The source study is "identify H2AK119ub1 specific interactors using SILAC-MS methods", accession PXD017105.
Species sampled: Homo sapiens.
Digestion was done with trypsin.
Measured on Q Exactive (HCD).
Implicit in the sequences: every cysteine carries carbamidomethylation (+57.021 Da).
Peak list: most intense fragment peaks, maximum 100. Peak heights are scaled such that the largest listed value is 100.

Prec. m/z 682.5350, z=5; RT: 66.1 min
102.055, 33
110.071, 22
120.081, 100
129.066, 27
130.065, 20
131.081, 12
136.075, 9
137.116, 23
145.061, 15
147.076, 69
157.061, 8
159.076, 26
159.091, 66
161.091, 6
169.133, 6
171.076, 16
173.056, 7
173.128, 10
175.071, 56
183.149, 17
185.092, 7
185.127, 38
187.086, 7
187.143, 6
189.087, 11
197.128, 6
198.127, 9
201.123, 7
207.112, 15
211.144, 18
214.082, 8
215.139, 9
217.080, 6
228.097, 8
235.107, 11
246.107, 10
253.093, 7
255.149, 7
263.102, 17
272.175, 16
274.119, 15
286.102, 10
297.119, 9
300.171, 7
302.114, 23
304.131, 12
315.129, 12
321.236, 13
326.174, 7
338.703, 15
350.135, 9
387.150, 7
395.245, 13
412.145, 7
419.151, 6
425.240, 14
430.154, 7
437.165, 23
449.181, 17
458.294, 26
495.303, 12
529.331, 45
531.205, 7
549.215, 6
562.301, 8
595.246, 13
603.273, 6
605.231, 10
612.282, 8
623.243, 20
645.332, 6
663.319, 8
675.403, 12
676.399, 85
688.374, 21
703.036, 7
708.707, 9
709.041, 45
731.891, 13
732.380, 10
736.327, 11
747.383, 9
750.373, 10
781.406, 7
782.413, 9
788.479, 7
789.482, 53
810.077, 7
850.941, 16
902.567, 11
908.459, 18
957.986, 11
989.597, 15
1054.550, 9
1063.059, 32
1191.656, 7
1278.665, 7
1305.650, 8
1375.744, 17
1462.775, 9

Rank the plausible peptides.
SSFDWLTGSSTDPLVDHTSPSSDSLLFAHK[Label:13C(6)15N(2)]R[Label:13C(6)15N(4)]
Match probability: 99%

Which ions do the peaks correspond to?
185.127 = y_1, 321.236 = y_2, 458.294 = y_3, 529.331 = y_4, 676.399 = y_5, 338.703 = y_5²⁺, 789.482 = y_6, 395.245 = y_6²⁺, 902.567 = y_7, 989.597 = y_8, 495.303 = y_8²⁺, 1191.656 = y_10, 1375.744 = y_12, 688.374 = y_12²⁺, 1462.775 = y_13, 731.891 = y_13²⁺, 782.413 = y_14²⁺, 850.941 = y_15²⁺, 908.459 = y_16²⁺, 957.986 = y_17²⁺, 1063.059 = y_19²⁺, 709.041 = y_19³⁺, 747.383 = y_20³⁺, 810.077 = y_22³⁺, 175.071 = b_2, 437.165 = b_4, 623.243 = b_5, 736.327 = b_6, 1054.550 = y_19-NH3²⁺, 157.061 = b_2-H2O, 304.131 = b_3-H2O, 419.151 = b_4-H2O, 605.231 = b_5-H2O, 147.076 = a_2, 595.246 = a_5, 131.081 = int. TG-CO, 145.061 = int. GS, 159.076 = int. TG, 161.091 = int. ST-CO, 171.076 = int. ST-H2O, 173.128 = int. SL-CO, 183.149 = int. PL-CO, 185.092 = int. SP, 187.143 = int. LT-CO, 189.087 = int. ST, 197.128 = int. LT-H2O, 201.123 = int. SL, 207.112 = int. SF-CO, 211.144 = int. PL, 215.139 = int. LT, 217.080 = int. TD, 228.097 = int. TGS-H2O, 235.107 = int. SF, 246.107 = int. TGS, 253.093 = int. DH, 263.102 = int. FD, 272.175 = int. WL-CO, 274.119 = int. DW-CO, 300.171 = int. WL, 302.114 = int. DW, 350.135 = int. SFD, 387.150 = int. PSSD, 425.240 = int. DPLV, 449.181 = int. FDW, 562.301 = int. PLVDH, 110.071 = imm. H, 120.081 = imm. F, 159.091 = imm. W

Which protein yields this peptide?
DNA-dependent protein kinase catalytic subunit (PRKDC, P78527), residues 2654 to 2684.